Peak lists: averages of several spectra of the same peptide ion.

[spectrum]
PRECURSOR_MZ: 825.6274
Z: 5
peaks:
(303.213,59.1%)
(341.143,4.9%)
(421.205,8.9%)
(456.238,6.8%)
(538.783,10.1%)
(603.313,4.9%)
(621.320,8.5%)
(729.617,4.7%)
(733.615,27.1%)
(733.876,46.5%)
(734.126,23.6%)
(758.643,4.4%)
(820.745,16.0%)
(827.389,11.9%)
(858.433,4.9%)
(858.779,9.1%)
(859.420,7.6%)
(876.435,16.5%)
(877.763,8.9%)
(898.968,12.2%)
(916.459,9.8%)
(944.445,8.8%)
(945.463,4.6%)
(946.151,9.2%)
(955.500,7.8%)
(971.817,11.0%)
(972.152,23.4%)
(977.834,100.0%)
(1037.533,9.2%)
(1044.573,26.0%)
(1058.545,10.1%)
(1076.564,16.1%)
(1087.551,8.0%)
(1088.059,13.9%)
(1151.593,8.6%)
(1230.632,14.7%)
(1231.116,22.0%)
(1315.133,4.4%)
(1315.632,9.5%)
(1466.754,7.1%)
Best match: SGLYSLSSVVTVPSSSLGTQTYIC[Carbamidomethyl]NVNHKPSNTKVDKR
Conf.: 90%
Modified residues: carbamidomethylation on C24 | Calculated mass: 4123.1008 Da | Bond coverage: 13 of 37 | Residues whose order the peaks leave open: S1-Y4, S5-L6, S7-V12, G18-T19, T21-Y22, C24-K29, P30-D36, K37-R38
Ion assignments: {"y26^3": 977.834, "y2": 303.213, "y9": 1044.573, "y21^2+i": 1231.116, "b9-H2O": 876.435, "b11-H2O": 1076.564, "y21^3": 820.745, "y21^2": 1230.632, "y18^2+i": 1088.059, "y15^2": 898.968, "y24^3": 916.459, "y22^3+i": 858.779, "b4": 421.205, "y19^2": 1151.593, "b6": 621.320, "y18^2": 1087.551, "y16^2": 955.500, "y22^3": 858.433, "b6-H2O": 603.313, "y25^3": 945.463}

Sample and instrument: Frag. method: HCD.